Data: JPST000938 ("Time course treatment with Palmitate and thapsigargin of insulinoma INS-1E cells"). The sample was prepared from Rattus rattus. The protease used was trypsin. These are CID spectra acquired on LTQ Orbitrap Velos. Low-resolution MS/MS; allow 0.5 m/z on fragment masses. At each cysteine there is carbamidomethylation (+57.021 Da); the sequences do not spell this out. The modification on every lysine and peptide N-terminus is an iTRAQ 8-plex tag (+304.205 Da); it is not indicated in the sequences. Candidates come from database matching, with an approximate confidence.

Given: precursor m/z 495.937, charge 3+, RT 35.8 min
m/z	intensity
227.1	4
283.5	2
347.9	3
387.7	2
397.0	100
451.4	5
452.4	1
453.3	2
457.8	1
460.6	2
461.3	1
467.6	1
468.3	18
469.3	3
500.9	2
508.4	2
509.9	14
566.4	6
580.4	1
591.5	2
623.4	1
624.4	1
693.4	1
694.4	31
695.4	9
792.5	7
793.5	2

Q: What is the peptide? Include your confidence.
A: YPEPEDK (prob. 0.99)

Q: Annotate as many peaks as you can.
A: y4²⁺ (397.0), y1 (451.4), y1 M+1 (452.4), b1 (468.3), b1 M+1 (469.3), y6-H2O²⁺ (500.9), y6²⁺ (509.9), y2 (566.4), b3 (694.4), y3 (695.4), y4 (792.5), y4 M+1 (793.5)

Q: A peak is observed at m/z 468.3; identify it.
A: At m/z 468.3 the ion is b1, which denotes the first residue (Y), charge 1+.